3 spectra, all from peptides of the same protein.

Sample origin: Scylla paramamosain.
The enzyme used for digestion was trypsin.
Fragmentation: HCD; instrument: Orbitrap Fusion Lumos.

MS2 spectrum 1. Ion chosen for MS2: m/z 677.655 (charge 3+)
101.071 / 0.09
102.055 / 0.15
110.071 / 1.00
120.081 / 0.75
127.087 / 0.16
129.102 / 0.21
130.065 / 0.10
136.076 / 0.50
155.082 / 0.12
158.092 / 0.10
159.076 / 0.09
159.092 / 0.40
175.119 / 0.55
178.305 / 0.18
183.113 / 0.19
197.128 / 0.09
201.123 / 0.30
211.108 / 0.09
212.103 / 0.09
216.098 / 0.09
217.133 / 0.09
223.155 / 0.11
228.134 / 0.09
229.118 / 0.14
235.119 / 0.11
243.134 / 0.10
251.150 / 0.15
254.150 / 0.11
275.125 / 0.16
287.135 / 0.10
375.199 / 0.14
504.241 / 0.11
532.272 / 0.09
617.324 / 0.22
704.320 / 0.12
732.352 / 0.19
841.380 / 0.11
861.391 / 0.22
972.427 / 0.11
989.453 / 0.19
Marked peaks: 101.07 = imm. Q | 102.06 = a1 | 158.09 = y1-NH3 | 175.12 = y1 | 201.12 = a2 | 211.11 = b2-H2O | 229.12 = b2 | 287.14 = y2-NH3 | 375.20 = y3 | 504.24 = y4 | 617.32 = y5 | 732.35 = y6 | 861.39 = y7 | 972.43 = y8-NH3 | 989.45 = y8
Top hit: EVESQLNELQEDLEAER [99%]

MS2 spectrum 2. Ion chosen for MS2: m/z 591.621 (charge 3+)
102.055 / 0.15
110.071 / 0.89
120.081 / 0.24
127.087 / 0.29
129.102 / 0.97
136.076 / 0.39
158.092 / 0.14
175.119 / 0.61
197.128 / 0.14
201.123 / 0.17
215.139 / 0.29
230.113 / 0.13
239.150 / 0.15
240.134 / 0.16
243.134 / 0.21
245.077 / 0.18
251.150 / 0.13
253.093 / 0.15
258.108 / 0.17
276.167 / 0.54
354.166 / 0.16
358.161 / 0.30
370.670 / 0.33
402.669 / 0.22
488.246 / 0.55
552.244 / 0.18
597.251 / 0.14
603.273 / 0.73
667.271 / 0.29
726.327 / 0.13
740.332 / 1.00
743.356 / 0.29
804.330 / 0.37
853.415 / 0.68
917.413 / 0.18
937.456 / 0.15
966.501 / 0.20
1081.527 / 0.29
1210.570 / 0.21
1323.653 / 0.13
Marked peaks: 102.06 = imm. E | 110.07 = imm. H | 120.08 = b2-H2O²⁺ | 158.09 = y1-NH3 | 175.12 = y1 | 215.14 = int EL-CO | 230.11 = int QE-CO | 239.15 = b2-H2O | 240.13 = b2-NH3 | 243.13 = int EL | 245.08 = int ED | 251.15 = int LH | 253.09 = int HD | 258.11 = int QE | 276.17 = y2 | 358.16 = int LED | 370.67 = y6-CH4SO²⁺ | 402.67 = y6²⁺ | 488.25 = y4-CH4SO | 552.24 = y4 | 603.27 = y5-CH4SO | 667.27 = y5 | 726.33 = b6-NH3 | 740.33 = y6-CH4SO | 743.36 = b6 | 804.33 = y6 | 853.42 = y7-CH4SO | 917.41 = y7 | 966.50 = y8-CH4SO | 1081.53 = y9-CH4SO | 1210.57 = y10-CH4SO | 1323.65 = y11-CH4SO
Top hit: KQELEDILHDM(+15.99)ETR [99%]

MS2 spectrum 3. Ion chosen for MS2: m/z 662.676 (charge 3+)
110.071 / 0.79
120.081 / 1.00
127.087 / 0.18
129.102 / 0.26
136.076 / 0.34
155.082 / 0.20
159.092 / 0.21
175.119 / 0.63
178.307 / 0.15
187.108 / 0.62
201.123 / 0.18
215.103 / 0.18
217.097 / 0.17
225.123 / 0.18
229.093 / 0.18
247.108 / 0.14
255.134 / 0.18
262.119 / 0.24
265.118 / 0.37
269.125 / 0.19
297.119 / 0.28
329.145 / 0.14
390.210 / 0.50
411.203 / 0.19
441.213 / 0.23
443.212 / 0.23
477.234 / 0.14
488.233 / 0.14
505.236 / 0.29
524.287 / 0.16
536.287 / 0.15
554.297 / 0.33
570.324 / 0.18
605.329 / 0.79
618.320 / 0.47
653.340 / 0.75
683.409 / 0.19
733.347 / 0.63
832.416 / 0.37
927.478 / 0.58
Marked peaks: 175.12 = y1 | 329.15 = int QAE | 390.21 = y3 | 443.21 = int AELE | 505.24 = y4 | 570.32 = b5 | 618.32 = y5 | 683.41 = b6 | 733.35 = y6 | 832.42 = y7 | 927.48 = b8
Top hit: KLQAELEDVQVDIDTNR [99%]

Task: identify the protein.
Myosin motor domain-containing protein (O3P69_018921, A0AAW0SHC1).